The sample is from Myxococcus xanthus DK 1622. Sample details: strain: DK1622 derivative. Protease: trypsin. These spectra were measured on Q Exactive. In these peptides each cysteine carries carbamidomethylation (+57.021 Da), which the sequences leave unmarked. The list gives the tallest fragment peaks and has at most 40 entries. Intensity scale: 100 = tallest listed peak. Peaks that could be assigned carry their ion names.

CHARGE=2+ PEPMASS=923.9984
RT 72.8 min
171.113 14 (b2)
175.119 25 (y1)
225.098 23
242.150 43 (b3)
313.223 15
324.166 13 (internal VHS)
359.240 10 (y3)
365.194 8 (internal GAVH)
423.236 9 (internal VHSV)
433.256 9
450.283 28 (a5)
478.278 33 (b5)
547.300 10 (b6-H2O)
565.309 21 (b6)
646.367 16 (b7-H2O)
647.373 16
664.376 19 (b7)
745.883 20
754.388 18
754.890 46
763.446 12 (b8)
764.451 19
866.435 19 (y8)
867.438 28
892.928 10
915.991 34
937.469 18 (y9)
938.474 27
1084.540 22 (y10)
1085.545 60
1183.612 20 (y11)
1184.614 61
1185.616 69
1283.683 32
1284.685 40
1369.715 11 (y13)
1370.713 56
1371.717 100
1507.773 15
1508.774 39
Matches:
#1 IGAVHSVVFAGFSSEALR [0.99]
Calculated mass: 1845.9737 Da; Error: +4.6 ppm; Explained intensity: 32%; Neutral mass: 1845.982 Da